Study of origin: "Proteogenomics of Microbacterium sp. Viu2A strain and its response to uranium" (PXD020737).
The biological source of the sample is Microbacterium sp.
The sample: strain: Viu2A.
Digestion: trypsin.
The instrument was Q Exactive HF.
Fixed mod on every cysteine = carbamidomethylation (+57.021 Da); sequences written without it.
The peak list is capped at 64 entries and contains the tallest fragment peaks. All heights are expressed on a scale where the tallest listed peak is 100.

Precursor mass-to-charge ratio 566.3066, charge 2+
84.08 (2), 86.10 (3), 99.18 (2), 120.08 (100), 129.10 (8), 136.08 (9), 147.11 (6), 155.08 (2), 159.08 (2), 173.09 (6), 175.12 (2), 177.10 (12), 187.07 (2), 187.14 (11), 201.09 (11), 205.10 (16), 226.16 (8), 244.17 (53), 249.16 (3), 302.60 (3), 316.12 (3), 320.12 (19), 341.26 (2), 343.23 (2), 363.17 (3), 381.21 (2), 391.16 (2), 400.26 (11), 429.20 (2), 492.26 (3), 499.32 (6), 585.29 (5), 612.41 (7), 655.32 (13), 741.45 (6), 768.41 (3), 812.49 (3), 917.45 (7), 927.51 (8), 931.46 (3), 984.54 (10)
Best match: FGDAELVGVPK
Conf.: 99%
Alternatives: nothing close
Calculated mass: 1130.5972 Da; Measured neutral mass: 1130.599 Da; Residues whose order the peaks leave open: none
Fragment ions: 120.08 = imm(F), 244.17 = y2, 320.12 = b3, 205.10 = b2, 177.10 = a2, 201.09 = int. AE, 400.26 = y4, 984.54 = y10, 129.10 = y1-18, 927.51 = y9, 226.16 = y2-18, 612.41 = y6, 741.45 = y7, 147.11 = y1, 173.09 = int. AE-28, 499.32 = y5, 812.49 = y8, 363.17 = a4, 86.10 = imm(L/I), 84.08 = imm(K-17), 159.08 = int. DA-28, 343.23 = y3, 429.20 = int. DAEL, 391.16 = b4, 187.07 = int. DA